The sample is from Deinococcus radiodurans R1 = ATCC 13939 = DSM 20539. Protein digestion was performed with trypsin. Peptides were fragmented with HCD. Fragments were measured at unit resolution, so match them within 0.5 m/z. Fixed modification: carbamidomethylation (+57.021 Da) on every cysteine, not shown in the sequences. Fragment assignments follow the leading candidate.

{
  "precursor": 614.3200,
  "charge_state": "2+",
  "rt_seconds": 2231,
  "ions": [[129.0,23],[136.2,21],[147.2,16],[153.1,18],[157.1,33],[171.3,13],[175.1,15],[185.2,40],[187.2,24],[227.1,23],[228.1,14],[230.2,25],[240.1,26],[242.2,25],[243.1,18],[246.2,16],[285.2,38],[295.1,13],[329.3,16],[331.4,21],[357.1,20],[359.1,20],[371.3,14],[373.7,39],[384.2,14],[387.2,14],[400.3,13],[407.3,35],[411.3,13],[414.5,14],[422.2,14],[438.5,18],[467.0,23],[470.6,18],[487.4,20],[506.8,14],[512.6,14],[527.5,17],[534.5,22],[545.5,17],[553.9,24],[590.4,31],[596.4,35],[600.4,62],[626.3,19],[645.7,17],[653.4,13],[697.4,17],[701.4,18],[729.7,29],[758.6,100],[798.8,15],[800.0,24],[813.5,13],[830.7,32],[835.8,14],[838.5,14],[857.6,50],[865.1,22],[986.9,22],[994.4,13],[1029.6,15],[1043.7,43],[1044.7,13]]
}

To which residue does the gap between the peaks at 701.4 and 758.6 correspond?
Measured gap 57.2 versus residue mass 57.0: a match to glycine (G).

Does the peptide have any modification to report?
No, none to report.

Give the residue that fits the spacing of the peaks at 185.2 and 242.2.
The two peaks differ by 57.0; this matches glycine (G), residue mass 57.0.

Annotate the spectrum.
175.1: y1 | 185.2: b2 | 242.2: b3 | 246.2: y2 | 371.3: b4 | 600.4: y5 | 701.4: y6 | 758.6: y7 | 857.6: y8 | 1043.7: y10 | 1044.7: y10 iso1

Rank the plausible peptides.
  ALGEVGTPQEAR (confidence 0.99)

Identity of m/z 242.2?
The annotation at m/z 242.2 is b3, which stands for the first 3 residues (ALG), charge 1+.

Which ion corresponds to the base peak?
The peak at m/z 758.6 comes from y7, that is, the last 7 residues (GTPQEAR), charge 1+.